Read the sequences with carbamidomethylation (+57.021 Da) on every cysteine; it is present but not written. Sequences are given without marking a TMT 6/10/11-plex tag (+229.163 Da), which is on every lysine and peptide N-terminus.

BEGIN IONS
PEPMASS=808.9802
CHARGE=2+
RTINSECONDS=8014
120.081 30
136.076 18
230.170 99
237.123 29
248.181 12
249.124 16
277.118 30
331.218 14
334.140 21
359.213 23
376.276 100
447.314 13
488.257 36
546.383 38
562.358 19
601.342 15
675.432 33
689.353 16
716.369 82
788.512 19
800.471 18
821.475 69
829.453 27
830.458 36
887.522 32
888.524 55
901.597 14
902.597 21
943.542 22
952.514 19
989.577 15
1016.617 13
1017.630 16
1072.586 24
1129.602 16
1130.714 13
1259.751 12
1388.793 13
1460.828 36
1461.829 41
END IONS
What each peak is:
376.276 y1 +K
546.383 y3 +GI
675.432 y4 +E
788.512 y5 +I
901.597 y6 +I
1016.617 y7 +D
359.213 b1 +E
488.257 b2 +E
601.342 b3 +I
716.369 b4 +D
829.453 b5 +I
331.218 a1
800.471 p-17^2+
230.170 tag ion
Top candidate: EEIDIIEGIK
Match confidence: 99%
PTMs: only the fixed ones | Theoretical neutral mass: 1615.9438 Da | Mass error: +1.2 ppm | Share of listed intensity explained: 45% | Species: Felis catus | Observed mass: 1615.946 Da | Residues the ladder does not order: G8-I9

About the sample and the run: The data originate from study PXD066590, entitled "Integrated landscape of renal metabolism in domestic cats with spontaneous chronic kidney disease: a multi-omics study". Sample source (organism): Felis catus. Experimental condition: material: kidney cortex. Proteolysis: trypsin. Instrument of acquisition: Orbitrap Fusion Lumos.